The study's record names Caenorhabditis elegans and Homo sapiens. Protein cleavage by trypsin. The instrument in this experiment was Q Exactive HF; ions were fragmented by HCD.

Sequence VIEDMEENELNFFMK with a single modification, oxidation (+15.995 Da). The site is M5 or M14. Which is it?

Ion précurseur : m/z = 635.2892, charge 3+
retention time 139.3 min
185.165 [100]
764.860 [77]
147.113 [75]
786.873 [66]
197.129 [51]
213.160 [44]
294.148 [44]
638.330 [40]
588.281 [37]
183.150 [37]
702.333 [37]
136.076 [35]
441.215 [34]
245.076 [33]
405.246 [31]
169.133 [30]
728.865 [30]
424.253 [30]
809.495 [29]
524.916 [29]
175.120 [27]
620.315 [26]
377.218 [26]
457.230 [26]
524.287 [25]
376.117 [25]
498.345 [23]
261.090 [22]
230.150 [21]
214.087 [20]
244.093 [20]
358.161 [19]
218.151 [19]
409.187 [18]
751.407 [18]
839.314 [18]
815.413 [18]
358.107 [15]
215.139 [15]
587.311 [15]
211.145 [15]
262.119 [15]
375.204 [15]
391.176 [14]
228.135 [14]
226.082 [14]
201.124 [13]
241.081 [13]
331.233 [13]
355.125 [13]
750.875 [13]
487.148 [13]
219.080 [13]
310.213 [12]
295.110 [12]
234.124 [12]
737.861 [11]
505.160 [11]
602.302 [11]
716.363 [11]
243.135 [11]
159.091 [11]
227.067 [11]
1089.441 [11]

M14 fits y2 at 294.148, y3 at 441.215 and y5 at 702.333; the alternative, M5, fails to. The peptide is VIEDMEENELNFFM(+15.99)K; the site is M14.

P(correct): 99%
Fragment ions: y1 147.113 | a2 185.165 | b2 213.160 | y2-CH4SO 230.150 | y2 294.148 | int EDM-H2O 358.107 | int IED 358.161 | int LNF 375.204 | int EDM 376.117 | y3-CH4SO 377.218 | int NFF 409.187 | y3 441.215 | b4 457.230 | int EDME 505.160 | y4-CH4SO 524.287 | y5-CH4SO 638.330 | y5 702.333 | y6 815.413 | b9 1089.441